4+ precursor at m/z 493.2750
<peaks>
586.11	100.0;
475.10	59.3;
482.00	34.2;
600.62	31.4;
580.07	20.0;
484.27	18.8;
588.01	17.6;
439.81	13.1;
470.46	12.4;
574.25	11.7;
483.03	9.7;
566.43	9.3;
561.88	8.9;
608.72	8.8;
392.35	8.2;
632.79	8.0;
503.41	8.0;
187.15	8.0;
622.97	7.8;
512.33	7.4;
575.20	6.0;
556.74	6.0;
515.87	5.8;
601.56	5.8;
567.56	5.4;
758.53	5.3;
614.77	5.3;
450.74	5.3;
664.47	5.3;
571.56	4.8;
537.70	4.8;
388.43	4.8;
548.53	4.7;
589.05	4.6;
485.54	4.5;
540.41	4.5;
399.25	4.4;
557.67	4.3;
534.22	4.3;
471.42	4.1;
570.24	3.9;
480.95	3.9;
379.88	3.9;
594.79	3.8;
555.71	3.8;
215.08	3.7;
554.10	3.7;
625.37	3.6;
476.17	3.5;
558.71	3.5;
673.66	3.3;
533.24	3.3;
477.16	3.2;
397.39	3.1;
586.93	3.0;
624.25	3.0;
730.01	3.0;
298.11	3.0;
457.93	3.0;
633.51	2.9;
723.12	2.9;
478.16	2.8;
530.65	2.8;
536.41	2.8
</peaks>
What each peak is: [(399.25, "y3 +HDK"), (512.33, "y4 +I"), (625.37, "y5 +L"), (586.11, "y15 3+"), (215.08, "b2 +TL"), (608.72, "b16 3+"), (187.15, "a2")]
Ranked matches:
  TLPKKLNNDGYTLIHDK - 0.99
PTMs: none
Mass error: +3.9 ppm
Explained intensity: 23%
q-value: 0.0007
Neutral mass: 1969.071 Da
Stretches of unproven order: T1-L2, P3-T12, H15-D16

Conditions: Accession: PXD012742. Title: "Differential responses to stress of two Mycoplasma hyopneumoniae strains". The study's record names Mesomycoplasma hyopneumoniae J and Mesomycoplasma hyopneumoniae 7448. Protein extracts TCA-acetone precipitated, urea solubilised, reduced, alkylated, trypsin digested, HLB desalted; nanoLC on PepMap C18 with Orbitrap Elite data-dependent top-15 MS/MS, two technical replicates per biological replicate. Recorded for this sample: strain: 7448; treatment: control (no stress). enzyme=trypsin. Instrument = LTQ Orbitrap Elite; fragmentation = CID. Fragment m/z values are accurate only to about 0.5.